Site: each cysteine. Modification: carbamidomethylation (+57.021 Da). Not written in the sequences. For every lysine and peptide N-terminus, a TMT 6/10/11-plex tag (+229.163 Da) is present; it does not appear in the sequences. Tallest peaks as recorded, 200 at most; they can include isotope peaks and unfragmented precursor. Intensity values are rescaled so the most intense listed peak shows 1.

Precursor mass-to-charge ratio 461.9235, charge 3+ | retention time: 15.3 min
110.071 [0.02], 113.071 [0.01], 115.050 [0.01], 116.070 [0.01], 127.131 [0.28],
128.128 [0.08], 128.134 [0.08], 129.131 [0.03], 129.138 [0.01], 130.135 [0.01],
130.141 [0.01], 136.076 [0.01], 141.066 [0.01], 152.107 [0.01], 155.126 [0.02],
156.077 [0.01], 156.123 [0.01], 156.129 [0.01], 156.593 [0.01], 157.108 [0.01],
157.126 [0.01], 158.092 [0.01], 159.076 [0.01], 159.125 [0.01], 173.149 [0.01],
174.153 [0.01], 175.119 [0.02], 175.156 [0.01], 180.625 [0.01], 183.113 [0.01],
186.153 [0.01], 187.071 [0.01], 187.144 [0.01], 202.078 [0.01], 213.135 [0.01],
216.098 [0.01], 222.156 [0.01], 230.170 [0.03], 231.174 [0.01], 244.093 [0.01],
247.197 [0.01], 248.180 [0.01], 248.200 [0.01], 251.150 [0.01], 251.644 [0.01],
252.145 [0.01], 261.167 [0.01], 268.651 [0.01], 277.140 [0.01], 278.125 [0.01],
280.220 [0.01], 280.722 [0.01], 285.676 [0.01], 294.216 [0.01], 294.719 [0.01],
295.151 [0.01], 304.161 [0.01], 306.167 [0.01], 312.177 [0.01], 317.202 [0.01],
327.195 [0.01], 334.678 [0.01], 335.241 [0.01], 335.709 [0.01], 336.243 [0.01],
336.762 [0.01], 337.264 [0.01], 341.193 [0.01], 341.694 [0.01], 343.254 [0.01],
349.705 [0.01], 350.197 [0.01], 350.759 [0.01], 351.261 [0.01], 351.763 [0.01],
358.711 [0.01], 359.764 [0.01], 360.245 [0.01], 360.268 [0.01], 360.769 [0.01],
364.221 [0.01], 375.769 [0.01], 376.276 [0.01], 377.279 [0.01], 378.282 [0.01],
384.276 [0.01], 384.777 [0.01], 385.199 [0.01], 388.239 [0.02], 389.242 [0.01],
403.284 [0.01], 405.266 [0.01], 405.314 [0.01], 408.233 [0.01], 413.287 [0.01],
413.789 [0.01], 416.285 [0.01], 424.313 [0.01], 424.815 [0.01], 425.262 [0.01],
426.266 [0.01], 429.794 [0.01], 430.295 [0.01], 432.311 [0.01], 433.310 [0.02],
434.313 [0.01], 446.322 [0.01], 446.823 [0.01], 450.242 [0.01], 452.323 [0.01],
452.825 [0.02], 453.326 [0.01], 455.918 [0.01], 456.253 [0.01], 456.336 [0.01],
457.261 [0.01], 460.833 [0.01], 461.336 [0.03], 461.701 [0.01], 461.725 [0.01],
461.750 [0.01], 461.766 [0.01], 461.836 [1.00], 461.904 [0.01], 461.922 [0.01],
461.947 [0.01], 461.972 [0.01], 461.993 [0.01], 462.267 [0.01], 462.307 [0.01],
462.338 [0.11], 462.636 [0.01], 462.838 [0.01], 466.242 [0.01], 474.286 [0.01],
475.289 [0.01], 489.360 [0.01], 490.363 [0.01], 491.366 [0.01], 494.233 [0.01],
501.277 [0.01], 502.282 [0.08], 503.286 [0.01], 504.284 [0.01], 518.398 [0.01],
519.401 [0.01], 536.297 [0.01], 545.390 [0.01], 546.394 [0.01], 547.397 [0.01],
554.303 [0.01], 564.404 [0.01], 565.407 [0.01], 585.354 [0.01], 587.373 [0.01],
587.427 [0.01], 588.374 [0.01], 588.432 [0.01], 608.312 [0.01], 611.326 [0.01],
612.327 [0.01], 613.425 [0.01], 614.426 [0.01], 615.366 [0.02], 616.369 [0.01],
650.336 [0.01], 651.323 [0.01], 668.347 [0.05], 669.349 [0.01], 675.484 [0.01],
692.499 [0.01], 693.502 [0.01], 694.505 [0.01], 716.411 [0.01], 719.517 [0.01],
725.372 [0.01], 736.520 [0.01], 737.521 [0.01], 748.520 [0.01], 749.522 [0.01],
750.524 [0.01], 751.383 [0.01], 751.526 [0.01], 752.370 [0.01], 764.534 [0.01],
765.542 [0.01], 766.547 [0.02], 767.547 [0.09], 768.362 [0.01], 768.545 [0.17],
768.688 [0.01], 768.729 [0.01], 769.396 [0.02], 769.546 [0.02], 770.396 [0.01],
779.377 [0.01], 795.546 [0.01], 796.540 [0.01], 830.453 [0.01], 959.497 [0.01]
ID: SANLTGGELHR
Confidence in the match: firm, 99%
Precursor mass error: +1.3 ppm
Bond coverage: 10 of 10
Neutral mass: 1382.749 Da
Peptide ends: one end was not made by the enzyme
Order taken from the database: none
Peak labels: imm(H) 110.071; reporter 127.131; reporter 128.128; reporter 128.134; reporter 129.131; reporter 129.138; reporter 130.135; reporter 130.141; y2 2+ 156.593; y1-H2O 157.108; y1-NH3 158.092; y1 175.119; y3 2+ 213.135; int(TGG) 216.098; tag ion 230.170; tag ion M+1 231.174; int(GGE) 244.093; y4-H2O 2+ 268.651; y2-NH3 295.151; y5 2+ 306.167; y2 312.177; b1 317.202; y6 2+ 334.678; a2 360.245; y7 2+ 385.199; b2 388.239; b2 M+1 389.242; y3-NH3 408.233; y3 425.262; y3 M+1 426.266; prec-H2O 3+ 455.918; prec-H2O 3+ M+1 456.253; prec 3+ 461.922; a3 474.286; a3 M+1 475.289; b3 502.282; b3 M+1 503.286; b3 M+2 504.284; y4-H2O 536.297; y4 554.303; a4 587.373; a4 M+1 588.374; y5 611.326; y5 M+1 612.327; b4 615.366; b4 M+1 616.369; y6-H2O 650.336; y6-NH3 651.323; y6 668.347; y6 M+1 669.349; b5 716.411; y7-H2O 751.383; y7-NH3 752.370; y7 769.396; y7 M+1 770.396; b7 830.453; b8 959.497

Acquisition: The sample comes from Chryseobacterium sp. P567. Protein digestion was performed with trypsin. Data were collected with HCD fragmentation on Orbitrap Exploris 480.